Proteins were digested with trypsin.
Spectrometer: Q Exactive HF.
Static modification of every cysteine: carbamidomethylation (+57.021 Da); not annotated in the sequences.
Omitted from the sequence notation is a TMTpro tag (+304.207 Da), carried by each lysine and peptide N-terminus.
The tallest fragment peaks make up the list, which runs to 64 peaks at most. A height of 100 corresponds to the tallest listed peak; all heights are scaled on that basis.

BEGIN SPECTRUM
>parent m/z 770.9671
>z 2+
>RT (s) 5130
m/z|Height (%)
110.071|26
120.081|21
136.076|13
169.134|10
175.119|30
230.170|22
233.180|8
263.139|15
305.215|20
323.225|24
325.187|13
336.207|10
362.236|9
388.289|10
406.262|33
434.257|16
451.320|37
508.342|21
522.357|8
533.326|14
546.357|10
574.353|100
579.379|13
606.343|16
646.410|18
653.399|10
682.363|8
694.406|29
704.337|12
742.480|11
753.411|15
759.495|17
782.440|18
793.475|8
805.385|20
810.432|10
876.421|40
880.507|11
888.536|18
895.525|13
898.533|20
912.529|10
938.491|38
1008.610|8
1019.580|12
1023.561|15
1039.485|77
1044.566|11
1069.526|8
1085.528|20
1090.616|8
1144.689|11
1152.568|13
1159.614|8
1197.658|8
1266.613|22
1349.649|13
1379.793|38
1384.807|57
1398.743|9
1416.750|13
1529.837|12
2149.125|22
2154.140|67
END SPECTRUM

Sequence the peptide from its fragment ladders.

For precursor m/z 770.9671 and charge 2+: neutral mass 1539.920 Da.

The y series goes from the C-terminus, and its starting value is water plus a proton (19.018):
y1 451.320: +432.302 = K(+304.21)
y2 522.357: +71.037 = A
y3 653.399: +131.042 = M
y4 782.440: +129.041 = E
y5 895.525: +113.085 = L/I
y6 1008.610: +113.085 = L/I
From the final y ion to the full peptide (MH+): 532.32 = perhaps D + L/I, or E + V, or M + P, after taking off the terminal +304.21 (order unknown)

The b series is read from the N-terminus and starts from a proton (1.007):
b1 434.257: +433.250 = E with the terminal +304.21
b2 533.326: +99.069 = V
b3 646.410: +113.084 = L/I
b4 759.495: +113.085 = L/I
b5 888.536: +129.041 = E
b6 1019.580: +131.044 = M
b7 1090.616: +71.036 = A
The last b ion falls 432.30 short of MH+ minus water, which corresponds to K(+304.21)

Sequence matched: EVLIEMAK (theoretical mass 1539.919 Da). Telling L from I takes more than these masses.

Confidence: confident, 99%
Assignments: tag ion at 305.215; a(1)+ at 406.262; b(1)+ at 434.257; y(1)+ at 451.320; y(2)+ at 522.357; b(2)+ at 533.326; b(3)+ at 646.410; y(3)+ at 653.399; b(4)+ at 759.495; y(4)+ at 782.440; b(5)+ at 888.536; y(5)+ at 895.525; y(6)+ at 1008.610; b(6)+ at 1019.580; b(7)+ at 1090.616